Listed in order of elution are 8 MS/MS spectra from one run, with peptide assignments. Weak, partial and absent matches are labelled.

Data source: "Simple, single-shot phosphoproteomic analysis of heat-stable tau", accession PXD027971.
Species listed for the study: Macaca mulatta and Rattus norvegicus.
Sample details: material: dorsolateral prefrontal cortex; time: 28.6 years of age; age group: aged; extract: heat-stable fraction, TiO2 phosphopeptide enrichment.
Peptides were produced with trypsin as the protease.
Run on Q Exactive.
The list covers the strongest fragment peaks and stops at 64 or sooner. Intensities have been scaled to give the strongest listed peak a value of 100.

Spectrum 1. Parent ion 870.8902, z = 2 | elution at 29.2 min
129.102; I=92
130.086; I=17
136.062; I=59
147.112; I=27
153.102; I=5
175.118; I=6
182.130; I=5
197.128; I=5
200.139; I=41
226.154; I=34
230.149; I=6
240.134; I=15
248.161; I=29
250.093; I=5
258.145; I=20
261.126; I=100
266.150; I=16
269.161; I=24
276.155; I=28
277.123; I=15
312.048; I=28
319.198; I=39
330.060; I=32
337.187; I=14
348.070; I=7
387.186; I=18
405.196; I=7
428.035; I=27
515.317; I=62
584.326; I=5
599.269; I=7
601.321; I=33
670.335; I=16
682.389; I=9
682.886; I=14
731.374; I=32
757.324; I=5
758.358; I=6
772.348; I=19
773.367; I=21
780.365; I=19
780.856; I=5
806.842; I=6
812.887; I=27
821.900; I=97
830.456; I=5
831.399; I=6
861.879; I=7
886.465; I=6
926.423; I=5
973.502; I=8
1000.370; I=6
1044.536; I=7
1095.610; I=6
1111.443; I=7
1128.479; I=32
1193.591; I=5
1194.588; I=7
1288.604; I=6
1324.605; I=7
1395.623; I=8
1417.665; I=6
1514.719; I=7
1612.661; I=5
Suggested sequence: KPEEDASSSQS(+79.97)PVATK
Match confidence: likely, 70%
Close rivals: KPEEDASSS(+79.97)QSPVATK (unlikely, 15%); KPEEDASS(+79.97)SQSPVATK (unlikely, 10%)
The fragments leave the site open.
Explained peaks, assuming the first: {"y1-H2O": 129.102, "y1-NH3": 130.086, "y1": 147.112, "b2": 226.154, "y2-H2O": 230.149, "y2": 248.161, "y3": 319.198, "b3-H2O": 337.187, "y5": 515.317, "b5": 599.269, "b7": 757.324, "y15²⁺": 806.842, "prec-H3PO4²⁺": 821.900, "prec-H2O²⁺": 861.879, "y9-H3PO4": 886.465, "y10-H3PO4": 973.502, "y11-H3PO4": 1044.536, "b11-H3PO4": 1128.479, "y13-H3PO4": 1288.604, "b13-H3PO4": 1324.605, "b14-H3PO4": 1395.623, "y14-H3PO4": 1417.665, "y15-H3PO4": 1514.719, "y15": 1612.661}

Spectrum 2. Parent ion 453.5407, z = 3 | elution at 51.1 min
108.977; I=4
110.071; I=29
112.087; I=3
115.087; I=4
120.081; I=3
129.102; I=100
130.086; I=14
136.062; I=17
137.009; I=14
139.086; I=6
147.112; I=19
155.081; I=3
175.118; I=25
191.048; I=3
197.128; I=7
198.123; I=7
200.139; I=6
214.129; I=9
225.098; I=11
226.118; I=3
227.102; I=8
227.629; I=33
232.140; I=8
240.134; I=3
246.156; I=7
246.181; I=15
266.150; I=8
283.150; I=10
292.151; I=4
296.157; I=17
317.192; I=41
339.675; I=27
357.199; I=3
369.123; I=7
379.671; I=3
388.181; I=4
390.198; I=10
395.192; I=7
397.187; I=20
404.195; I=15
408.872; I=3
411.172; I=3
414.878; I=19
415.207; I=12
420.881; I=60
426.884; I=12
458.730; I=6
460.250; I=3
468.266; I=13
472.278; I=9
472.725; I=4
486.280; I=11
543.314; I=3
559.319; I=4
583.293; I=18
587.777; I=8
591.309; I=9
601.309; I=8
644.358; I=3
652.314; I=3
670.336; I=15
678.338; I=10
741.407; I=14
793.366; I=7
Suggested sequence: RGS(+79.97)GKDSHHAAR
Match confidence: confident, 99%
Bond coverage: 8 of 11 | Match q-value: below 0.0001 | Order not fixed by the main ion series: R1-G2, S3-K5
Explained peaks: {"immonium H": 110.071, "immonium R-NH3": 112.087, "y1": 175.118, "b2": 214.129, "int(SH)": 225.098, "y4²⁺": 227.629, "y2": 246.156, "b3-H3PO4": 283.150, "b6-H3PO4²⁺": 292.151, "y5²⁺": 296.157, "y3": 317.192, "y6²⁺": 339.675, "y7-H2O²⁺": 388.181, "y7²⁺": 397.187, "b8-H3PO4²⁺": 404.195, "prec-H3PO4³⁺": 420.881, "b5-H3PO4": 468.266, "b9-H3PO4²⁺": 472.725, "b6-H3PO4": 583.293, "y5": 591.309, "y6": 678.338, "y7": 793.366}

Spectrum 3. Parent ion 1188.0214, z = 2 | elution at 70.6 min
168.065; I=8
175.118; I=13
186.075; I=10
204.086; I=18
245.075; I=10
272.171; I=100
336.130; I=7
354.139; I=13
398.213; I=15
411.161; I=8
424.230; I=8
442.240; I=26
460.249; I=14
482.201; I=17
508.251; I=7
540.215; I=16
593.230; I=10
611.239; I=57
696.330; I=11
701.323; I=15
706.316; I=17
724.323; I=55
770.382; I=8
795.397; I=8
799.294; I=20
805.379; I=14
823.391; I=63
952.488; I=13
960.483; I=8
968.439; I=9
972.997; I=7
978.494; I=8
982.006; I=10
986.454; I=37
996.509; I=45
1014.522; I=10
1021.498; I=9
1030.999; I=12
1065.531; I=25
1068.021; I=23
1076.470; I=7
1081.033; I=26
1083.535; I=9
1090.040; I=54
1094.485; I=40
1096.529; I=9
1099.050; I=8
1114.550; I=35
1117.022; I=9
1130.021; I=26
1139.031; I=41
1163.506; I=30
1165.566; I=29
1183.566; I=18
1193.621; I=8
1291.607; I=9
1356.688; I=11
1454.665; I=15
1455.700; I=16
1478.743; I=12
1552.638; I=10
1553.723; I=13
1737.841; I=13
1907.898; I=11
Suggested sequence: TDHGAEIVYKS(+79.97)PVVSGDTS(+79.97)PR
Match confidence: probable, 95%
Bond coverage: 13 of 20 | Order not fixed by the main ion series: T1-H3, P12-V14, S15-D17, T18-S19
Explained peaks: {"y1": 175.118, "y2": 272.171, "b3-H2O": 336.130, "b3": 354.139, "b4": 411.161, "y4-H3PO4": 442.240, "b5": 482.201, "y4": 540.215, "b6-H2O": 593.230, "b6": 611.239, "a7": 696.330, "y7-H3PO4": 701.323, "b7-H2O": 706.316, "b7": 724.323, "a8": 795.397, "y7": 799.294, "b8-H2O": 805.379, "b8": 823.391, "b9-H2O": 968.439, "b9": 986.454, "y10-H3PO4": 996.509, "y19-H3PO4²⁺": 1030.999, "y10-H2O": 1076.470, "y10": 1094.485, "b10-H2O": 1096.529, "b10": 1114.550, "prec-H3PO4²⁺": 1139.031, "y11-H3PO4": 1163.506, "b11-H3PO4": 1183.566, "y12-H3PO4": 1291.607, "y13-H3PO4": 1454.665, "y13": 1552.638, "y14-H3PO4": 1553.723, "b17-H3PO4": 1737.841}

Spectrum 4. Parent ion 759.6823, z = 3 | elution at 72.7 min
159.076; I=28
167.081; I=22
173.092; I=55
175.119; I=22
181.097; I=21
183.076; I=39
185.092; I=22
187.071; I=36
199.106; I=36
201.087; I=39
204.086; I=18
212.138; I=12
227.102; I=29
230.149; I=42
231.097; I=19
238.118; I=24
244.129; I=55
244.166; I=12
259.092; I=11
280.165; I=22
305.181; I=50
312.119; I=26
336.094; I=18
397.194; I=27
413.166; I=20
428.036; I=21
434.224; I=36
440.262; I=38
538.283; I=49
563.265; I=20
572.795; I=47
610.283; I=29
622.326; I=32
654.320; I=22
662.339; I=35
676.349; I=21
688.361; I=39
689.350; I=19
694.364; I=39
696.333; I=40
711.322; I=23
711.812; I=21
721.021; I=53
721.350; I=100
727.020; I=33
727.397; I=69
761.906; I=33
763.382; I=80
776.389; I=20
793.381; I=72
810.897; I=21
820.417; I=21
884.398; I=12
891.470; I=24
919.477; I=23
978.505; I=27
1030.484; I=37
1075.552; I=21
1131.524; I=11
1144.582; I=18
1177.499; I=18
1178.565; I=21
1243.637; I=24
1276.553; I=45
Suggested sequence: EAETKS(+79.97)PLVS(+79.97)PSKSLEEGTK
Match confidence: confident, 98%
Bond coverage: 10 of 19 | Protein match: Adducin 2 (ADD2, F7CGX1) | Species: Macaca mulatta | Order not fixed by the main ion series: E1-A2, E3-S6, P7-S10, G18-K20
Explained peaks: {"int(GT)": 159.076, "int(PS-H2O)": 167.081, "a2": 173.092, "b2-H2O": 183.076, "int(PS)": 185.092, "int(EG)": 187.071, "b2": 201.087, "y2-H2O": 230.149, "int(ET)": 231.097, "int(EE)": 259.092, "y3": 305.181, "b3-H2O": 312.119, "b4-H2O": 413.166, "y4": 434.224, "y10²⁺": 538.283, "y5": 563.265, "y11-H3PO4²⁺": 572.795, "y12-H3PO4²⁺": 622.326, "y6": 676.349, "prec-H3PO4³⁺": 727.020, "y14-H3PO4²⁺": 727.397, "y7": 763.382, "y14²⁺": 776.389, "y15-H3PO4²⁺": 810.897, "y8": 891.470, "y9": 978.505, "y10": 1075.552, "y11-H3PO4": 1144.582, "y12-H3PO4": 1243.637}

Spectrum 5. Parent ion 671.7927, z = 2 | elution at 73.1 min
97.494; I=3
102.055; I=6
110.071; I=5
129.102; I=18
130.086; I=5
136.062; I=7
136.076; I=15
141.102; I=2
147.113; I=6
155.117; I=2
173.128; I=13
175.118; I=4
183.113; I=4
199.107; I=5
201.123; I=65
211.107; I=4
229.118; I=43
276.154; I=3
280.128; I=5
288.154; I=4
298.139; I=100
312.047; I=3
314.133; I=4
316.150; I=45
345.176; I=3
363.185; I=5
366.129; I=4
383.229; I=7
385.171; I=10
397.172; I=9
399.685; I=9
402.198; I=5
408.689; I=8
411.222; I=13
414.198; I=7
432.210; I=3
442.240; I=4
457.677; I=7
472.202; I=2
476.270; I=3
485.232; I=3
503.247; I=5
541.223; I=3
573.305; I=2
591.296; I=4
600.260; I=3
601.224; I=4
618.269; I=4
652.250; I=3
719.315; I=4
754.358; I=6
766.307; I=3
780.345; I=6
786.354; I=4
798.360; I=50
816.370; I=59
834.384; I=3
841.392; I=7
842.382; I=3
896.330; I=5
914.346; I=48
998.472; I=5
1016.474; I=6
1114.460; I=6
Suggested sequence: DLSIPTDAS(+79.97)SEK
Match confidence: probable, 95%
Bond coverage: 7 of 11 | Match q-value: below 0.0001 | Order not fixed by the main ion series: D1-L2, P5-D7, A8-S9
Explained peaks: {"immonium E": 102.055, "y1-H2O": 129.102, "y1-NH3": 130.086, "y1": 147.113, "int(PT)": 199.107, "a2": 201.123, "b2-H2O": 211.107, "b2": 229.118, "y2": 276.154, "a3": 288.154, "b3-H2O": 298.139, "int(PTD)": 314.133, "b3": 316.150, "y3-H2O": 345.176, "y3": 363.185, "int(PTDA)": 385.171, "y8-H3PO4²⁺": 408.689, "b4-H2O": 411.222, "y4-H3PO4": 432.210, "y8²⁺": 457.677, "y5-H3PO4": 503.247, "y5": 601.224, "y6-H3PO4": 618.269, "y7-H3PO4": 719.315, "y8-H3PO4": 816.370, "y8-H2O": 896.330, "y8": 914.346, "y10-H3PO4": 1016.474, "y10": 1114.460}

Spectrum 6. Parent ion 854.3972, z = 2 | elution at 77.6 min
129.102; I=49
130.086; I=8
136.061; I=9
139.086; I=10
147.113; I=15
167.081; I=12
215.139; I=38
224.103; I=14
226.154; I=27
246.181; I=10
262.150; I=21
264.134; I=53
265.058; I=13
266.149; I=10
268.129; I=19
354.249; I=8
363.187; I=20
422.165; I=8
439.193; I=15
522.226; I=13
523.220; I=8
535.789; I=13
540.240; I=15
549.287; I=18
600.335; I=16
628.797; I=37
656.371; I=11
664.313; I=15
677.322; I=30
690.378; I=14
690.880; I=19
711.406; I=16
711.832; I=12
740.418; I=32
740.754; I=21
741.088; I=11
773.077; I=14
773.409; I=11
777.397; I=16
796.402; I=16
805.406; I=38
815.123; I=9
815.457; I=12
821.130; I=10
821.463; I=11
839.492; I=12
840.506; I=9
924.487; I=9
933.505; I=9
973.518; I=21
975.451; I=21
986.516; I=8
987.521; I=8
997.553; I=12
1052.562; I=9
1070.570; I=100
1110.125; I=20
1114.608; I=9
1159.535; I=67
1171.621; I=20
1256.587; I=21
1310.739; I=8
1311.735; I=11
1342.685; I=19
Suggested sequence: S(+79.97)PTGNTPPVIDSVSEK
Match confidence: confident, 99%
Bond coverage: 10 of 15 | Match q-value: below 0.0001 | Order not fixed by the main ion series: S1-P2, G4-N5, P8-V9, S12-V13, S14-E15
Explained peaks: {"y1-H2O": 129.102, "y1-NH3": 130.086, "y1": 147.113, "b2-H3PO4": 167.081, "b2": 265.058, "b3-H3PO4": 268.129, "y3": 363.187, "b5-H3PO4": 439.193, "y10²⁺": 535.789, "b6-H3PO4": 540.240, "y5": 549.287, "y6": 664.313, "y7": 777.397, "prec-H3PO4²⁺": 805.406, "y9": 973.518, "y10-H2O": 1052.562, "y10": 1070.570, "y11": 1171.621, "y13": 1342.685}

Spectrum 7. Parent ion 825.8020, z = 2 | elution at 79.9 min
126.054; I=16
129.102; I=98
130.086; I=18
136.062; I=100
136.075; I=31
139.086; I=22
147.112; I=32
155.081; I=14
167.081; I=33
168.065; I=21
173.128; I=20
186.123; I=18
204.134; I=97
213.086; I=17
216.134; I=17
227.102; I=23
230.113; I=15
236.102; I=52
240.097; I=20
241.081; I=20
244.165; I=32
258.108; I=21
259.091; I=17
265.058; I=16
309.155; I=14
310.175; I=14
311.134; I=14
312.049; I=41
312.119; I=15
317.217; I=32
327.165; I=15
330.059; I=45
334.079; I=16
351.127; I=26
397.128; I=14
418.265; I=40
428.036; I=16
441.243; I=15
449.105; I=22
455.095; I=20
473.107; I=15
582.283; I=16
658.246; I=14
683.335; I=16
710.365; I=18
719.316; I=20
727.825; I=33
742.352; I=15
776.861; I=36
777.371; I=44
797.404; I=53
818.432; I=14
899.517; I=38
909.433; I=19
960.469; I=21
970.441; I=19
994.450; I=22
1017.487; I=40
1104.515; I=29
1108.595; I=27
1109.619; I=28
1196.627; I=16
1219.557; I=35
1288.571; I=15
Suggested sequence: S(+79.97)PS(+79.97)DSGYSYETIGK
Match confidence: confident, 99%
Bond coverage: 10 of 13 | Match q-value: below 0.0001 | Order not fixed by the main ion series: S1-P2, S3-D4, Y9-E10
Explained peaks: {"y1-H2O": 129.102, "y1-NH3": 130.086, "immonium Y": 136.075, "y1": 147.112, "b2-H3PO4": 167.081, "y2-H2O": 186.123, "y2": 204.134, "b2": 265.058, "y3": 317.217, "b3-H3PO4": 334.079, "y4": 418.265, "b4-H3PO4": 449.105, "y6": 710.365, "y7": 797.404, "y8": 960.469, "y9": 1017.487, "y10": 1104.515, "y12-H3PO4": 1288.571}

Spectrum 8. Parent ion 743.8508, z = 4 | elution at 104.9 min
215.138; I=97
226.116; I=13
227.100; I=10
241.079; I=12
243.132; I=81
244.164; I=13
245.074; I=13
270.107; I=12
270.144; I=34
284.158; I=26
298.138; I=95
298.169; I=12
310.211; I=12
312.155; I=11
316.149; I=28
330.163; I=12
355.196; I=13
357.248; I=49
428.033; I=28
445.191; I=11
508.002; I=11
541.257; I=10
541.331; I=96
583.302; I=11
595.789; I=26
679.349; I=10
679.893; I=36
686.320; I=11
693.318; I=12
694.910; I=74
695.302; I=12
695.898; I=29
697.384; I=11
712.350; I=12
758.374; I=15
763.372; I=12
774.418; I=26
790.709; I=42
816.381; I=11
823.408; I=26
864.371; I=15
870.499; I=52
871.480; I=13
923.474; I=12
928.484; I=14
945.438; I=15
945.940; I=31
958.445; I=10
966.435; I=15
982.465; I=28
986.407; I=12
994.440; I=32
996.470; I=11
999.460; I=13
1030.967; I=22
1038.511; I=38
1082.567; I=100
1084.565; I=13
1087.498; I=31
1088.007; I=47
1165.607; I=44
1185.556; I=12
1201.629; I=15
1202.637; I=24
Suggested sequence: DSLEASPVLEDNSSHKT(+79.97)PDSLEPSPLK
Match confidence: likely, 80%
Close rivals: DSLEASPVLEDNS(+79.97)SHKTPDSLEPSPLK (unlikely, 10%); DSLEASPVLEDNSS(+79.97)HKTPDSLEPSPLK (unlikely, 10%)
The fragments leave the site open.
Explained peaks, assuming the first: {"int(LE-CO)": 215.138, "int(EP)": 227.100, "int(LE)": 243.132, "int(ED)": 245.074, "int(SPV)": 284.158, "b3-H2O": 298.138, "int(PVL)": 310.211, "int(SLE-H2O)": 312.155, "b3": 316.149, "int(SLE)": 330.163, "int(ASPV)": 355.196, "y3": 357.248, "b4": 445.191, "y5": 541.331, "y11-H3PO4²⁺": 583.302, "y21³⁺": 790.709, "b18-H3PO4²⁺": 945.438, "b18-H3PO4²⁺ M+1": 945.940, "y17²⁺": 966.435, "b18²⁺": 994.440, "y19-H3PO4²⁺": 1038.511, "y10": 1082.567, "y19²⁺": 1087.498, "y19²⁺ M+1": 1088.007, "y11-H3PO4": 1165.607, "y21²⁺": 1185.556}